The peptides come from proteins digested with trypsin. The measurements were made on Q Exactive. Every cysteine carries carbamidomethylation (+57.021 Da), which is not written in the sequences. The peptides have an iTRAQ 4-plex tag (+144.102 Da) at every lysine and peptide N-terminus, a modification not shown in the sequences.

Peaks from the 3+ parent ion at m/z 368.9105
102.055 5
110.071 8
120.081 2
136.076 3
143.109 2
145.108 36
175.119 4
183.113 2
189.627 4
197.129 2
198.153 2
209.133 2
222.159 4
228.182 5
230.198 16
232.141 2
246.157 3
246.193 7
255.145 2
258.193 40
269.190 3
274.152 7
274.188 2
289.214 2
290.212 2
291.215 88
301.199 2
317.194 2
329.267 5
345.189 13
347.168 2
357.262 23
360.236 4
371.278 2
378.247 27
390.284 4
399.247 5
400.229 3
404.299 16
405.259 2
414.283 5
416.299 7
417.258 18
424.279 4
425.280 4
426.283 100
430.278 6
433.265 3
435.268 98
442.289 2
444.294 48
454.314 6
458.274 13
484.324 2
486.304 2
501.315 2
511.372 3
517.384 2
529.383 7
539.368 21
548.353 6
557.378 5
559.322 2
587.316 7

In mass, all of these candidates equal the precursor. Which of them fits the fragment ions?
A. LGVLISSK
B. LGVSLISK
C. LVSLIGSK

Option C, LVSLIGSK. Tally of matched b and y ions: 6 for A, 7 for B and 9 for C.

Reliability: 99%
Assigned peaks: b3-18 426.28 | y3 435.27 | y1 291.22 | b3 444.29 | b1 258.19 | whole tag 145.11 | y2 378.25 | b2 357.26 | b4-18 539.37 | y3-18 417.26 | a1 230.20 | a3 416.30 | a4 529.38 | y4 548.35 | a2 329.27 | b4 557.38 | y2-18 360.24 | y2^2 189.63 | y3-18^2 209.13 | y1-17 274.19